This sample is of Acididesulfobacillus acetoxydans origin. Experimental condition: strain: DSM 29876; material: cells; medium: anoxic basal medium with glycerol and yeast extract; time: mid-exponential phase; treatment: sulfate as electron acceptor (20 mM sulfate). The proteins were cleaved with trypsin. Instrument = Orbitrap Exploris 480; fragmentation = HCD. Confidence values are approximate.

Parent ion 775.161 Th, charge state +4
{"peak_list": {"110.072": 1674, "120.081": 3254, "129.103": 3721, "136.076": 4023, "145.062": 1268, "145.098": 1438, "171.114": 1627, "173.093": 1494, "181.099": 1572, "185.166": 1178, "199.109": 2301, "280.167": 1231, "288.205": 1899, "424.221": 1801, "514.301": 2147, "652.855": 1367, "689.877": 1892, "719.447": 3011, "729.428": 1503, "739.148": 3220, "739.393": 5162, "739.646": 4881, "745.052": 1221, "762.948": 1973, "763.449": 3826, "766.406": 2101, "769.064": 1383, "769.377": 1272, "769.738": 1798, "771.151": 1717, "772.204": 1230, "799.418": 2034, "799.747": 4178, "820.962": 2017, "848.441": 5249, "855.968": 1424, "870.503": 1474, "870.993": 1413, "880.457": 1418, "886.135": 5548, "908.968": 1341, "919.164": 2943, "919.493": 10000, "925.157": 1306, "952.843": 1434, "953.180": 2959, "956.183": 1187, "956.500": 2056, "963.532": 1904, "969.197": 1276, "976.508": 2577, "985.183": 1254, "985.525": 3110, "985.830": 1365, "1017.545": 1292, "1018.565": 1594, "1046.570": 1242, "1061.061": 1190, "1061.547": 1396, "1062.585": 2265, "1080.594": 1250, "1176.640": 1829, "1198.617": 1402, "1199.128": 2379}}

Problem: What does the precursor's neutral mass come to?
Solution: 3096.615 Da, the result of (m/z minus 1.00728) times 4.

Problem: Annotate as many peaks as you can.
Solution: 288.205 y(2), 514.301 y(4), 729.428 y(6), 1062.585 y(9), 1176.640 y(10), 855.968 y(15)^2, 1017.545 y(18)^2, 1061.061 y(19)^2, 1198.617 y(21)^2, 799.418 y(21)^3, 848.441 y(22)^3, 886.135 y(23)^3, 919.164 y(24)^3, 952.843 y(25)^3, 985.183 y(26)^3, 739.148 y(26)^4, 145.062 b(2), 424.221 b(5)-H2O, 110.072 imm. H, 120.081 imm. F, 136.076 imm. Y, 739.393 y(26)^4 iso1, 739.646 y(26)^4 iso2, 799.747 y(21)^3 iso1, 953.180 y(25)^3 iso1, 985.525 y(26)^3 iso1, 1199.128 y(21)^2 iso1

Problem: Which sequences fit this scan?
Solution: GSPTVLFFQSGHEVGQHLNGYISKPEIR
Posterior probability: 0.99